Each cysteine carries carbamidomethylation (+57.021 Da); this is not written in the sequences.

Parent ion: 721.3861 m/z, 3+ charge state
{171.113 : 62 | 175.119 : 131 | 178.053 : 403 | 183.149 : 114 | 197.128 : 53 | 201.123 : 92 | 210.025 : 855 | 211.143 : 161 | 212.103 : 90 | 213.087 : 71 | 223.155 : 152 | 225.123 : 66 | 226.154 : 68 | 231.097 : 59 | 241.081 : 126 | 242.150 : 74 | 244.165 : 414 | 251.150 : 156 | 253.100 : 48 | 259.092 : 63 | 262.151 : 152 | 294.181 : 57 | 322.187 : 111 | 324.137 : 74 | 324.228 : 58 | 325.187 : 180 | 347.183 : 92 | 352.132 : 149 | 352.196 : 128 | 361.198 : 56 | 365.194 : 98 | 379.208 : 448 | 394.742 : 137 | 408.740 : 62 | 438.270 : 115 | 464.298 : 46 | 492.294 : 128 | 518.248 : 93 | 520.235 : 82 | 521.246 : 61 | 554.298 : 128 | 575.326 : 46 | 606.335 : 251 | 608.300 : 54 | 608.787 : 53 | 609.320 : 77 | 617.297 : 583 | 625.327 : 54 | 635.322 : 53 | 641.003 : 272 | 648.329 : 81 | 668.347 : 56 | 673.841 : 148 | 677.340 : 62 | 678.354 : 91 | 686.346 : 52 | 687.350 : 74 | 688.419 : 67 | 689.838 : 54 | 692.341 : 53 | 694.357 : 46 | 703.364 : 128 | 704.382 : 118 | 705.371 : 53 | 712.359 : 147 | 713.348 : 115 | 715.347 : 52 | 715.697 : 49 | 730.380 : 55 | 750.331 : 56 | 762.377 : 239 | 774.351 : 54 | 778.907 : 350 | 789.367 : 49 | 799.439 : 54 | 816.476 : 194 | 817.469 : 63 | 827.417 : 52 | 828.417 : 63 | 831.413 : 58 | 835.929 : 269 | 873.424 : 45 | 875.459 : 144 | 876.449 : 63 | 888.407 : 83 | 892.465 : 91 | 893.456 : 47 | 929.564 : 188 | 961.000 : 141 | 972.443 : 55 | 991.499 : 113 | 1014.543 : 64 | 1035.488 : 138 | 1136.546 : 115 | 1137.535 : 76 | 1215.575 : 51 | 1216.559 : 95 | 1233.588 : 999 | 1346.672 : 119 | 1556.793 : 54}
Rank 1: LQHINPLLPTCLNKEESR
Reliability: 99%
Mods: only the fixed ones; Formula: C93H156N28O29S; Precursor mass error: +2.4 ppm; Bond coverage: 15 of 17; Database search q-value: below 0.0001; Source protein: Mini-chromosome maintenance complex-binding protein (Mcmbp, Q8R3C0); Position in protein: 315-332; Protein's organism: Mus musculus
Interpreted peaks: 175.119: y1+, 183.149: internal-PL-CO, 211.143: internal-PL, 212.103: internal-NP, 223.155: internal-HI-CO, 225.123: b2-NH3+, 231.097: internal-EE-CO, 241.081: internal-EE-H2O, 242.150: b2+, 251.150: internal-HI, 259.092: internal-EE, 262.151: y2+, 324.228: internal-PLL, 325.187: internal-INP, 352.196: b6++, 361.198: b3-H2O+, 365.194: internal-HIN, 379.208: b3+, 408.740: b7++, 438.270: internal-INPL, 464.298: a4+, 492.294: b4+, 518.248: y8++, 520.235: y4+, 606.335: b5+, 608.787: y10-NH3++, 617.297: y10++, 641.003: y16+++, 648.329: y5+, 673.841: y11++, 730.380: y12++, 762.377: y6+, 778.907: y13++, 799.439: b7-NH3+, 816.476: b7+, 827.417: y14-NH3++, 835.929: y14++, 875.459: y7+, 892.465: y15++, 929.564: b8+, 961.000: y16++, 1035.488: y8+, 1136.546: y9+, 1215.575: y10-H2O+, 1216.559: y10-NH3+, 1233.588: y10+, 1346.672: y11+, 1556.793: y13+

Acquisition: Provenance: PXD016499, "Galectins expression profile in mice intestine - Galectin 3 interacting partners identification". The origin of the sample is Mus musculus. Jejunum enterocyte lysates (Triton X-100/NP40); lactose-agarose pull-down with on-bead trypsin/LysC digestion, or Gal3-His Ni-NTA pull-down, SDS-PAGE band, in-gel digestion, StageTip desalting; nanoLC-MS/MS on Q Exactive HF-X or Orbitrap Fusion. Recorded for this sample: strain: C57BL/6; material: jejunum enterocytes. The proteins underwent trypsin digestion. Fragmented by HCD.